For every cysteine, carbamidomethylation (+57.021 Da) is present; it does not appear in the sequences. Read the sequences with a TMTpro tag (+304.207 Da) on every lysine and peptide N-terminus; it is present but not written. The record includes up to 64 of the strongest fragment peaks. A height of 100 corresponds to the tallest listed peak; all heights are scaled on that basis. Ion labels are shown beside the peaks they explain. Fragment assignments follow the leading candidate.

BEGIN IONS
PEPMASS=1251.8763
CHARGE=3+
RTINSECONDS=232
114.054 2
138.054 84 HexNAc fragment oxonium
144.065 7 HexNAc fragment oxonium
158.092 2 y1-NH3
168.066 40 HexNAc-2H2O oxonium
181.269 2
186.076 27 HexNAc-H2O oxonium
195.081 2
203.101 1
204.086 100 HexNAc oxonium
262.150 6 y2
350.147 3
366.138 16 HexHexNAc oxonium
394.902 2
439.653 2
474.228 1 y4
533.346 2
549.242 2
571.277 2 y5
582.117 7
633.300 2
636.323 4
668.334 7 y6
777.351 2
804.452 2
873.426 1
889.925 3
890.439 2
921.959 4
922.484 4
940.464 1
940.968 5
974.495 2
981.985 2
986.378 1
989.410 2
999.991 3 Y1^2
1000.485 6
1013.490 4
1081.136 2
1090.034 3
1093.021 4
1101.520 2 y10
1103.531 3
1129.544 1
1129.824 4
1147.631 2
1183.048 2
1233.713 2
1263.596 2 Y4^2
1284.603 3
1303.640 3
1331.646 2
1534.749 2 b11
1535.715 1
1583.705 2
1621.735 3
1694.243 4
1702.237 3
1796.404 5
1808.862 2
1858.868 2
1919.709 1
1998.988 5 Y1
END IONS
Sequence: FENQTGFPPPDSR carrying about 1956 Da of N-glycan of unsettled composition, taking the precursor as the M+2 isotope peak 0.90

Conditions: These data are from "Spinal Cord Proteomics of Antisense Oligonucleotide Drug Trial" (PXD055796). The sample under study is from Homo sapiens. The sample: run type: fraction series; material: spinal cord tissue; extract: high-pH reversed-phase peptide fraction; fraction: 55. Enzyme used for proteolysis: trypsin. For these measurements the instrument was Orbitrap Astral and fragmentation was done by HCD.